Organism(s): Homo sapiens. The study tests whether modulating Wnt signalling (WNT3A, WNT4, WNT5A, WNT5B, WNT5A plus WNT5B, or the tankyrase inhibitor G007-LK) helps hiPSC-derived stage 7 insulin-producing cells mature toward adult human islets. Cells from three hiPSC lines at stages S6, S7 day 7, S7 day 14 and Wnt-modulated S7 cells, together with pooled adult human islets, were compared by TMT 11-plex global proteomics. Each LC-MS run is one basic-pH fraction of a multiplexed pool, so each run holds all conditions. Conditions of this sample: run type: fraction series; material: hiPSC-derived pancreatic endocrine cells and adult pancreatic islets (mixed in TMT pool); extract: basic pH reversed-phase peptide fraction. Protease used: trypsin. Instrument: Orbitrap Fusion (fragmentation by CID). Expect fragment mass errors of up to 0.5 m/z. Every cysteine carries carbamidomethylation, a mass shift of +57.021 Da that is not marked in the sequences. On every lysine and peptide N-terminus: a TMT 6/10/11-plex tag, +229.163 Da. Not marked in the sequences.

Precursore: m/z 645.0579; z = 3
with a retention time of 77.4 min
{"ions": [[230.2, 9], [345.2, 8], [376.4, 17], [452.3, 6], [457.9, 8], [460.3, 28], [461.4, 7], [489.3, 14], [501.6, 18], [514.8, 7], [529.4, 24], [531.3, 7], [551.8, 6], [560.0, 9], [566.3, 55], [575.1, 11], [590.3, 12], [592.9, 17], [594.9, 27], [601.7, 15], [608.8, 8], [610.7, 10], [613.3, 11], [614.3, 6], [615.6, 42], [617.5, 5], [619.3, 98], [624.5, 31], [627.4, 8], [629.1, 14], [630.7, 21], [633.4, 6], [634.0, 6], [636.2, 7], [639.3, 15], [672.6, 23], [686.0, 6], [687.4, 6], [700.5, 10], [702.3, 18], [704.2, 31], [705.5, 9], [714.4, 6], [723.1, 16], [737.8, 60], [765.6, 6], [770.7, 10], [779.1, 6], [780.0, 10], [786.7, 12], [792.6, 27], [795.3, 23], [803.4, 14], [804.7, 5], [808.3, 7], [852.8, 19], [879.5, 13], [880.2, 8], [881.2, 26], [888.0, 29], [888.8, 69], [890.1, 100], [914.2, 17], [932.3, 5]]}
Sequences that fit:
1) DDALKEVNTLK (prob. 0.99)
Modifications: only the fixed ones
Elemental formula: C77[13C]12H152N17[15N]3O26
Calculated monoisotopic mass: 1932.1500 Da
Precursor mass error: +1.0 ppm
Share of listed intensity explained: 36%
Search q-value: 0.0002
Protein match: Syntaxin-binding protein 4 (STXBP4, Q6ZWJ1)
Location: 305-315
Protein's organism: Homo sapiens
Order not shown by the fragments: L4-K5
Peak assignments:
345.2	b1
376.4	y1
457.9	y6-H2O++
460.3	b2
461.4	b2 M+1
489.3	y2
501.6	b5++
531.3	b3
566.3	b6++
590.3	y3
615.6	b7++
639.3	prec-H2O+++
672.6	b8++
687.4	y4-NH3
702.3	y8++
704.2	y4
723.1	b9++
737.8	y9++
770.7	b10-H2O++
795.3	y10++
803.4	y5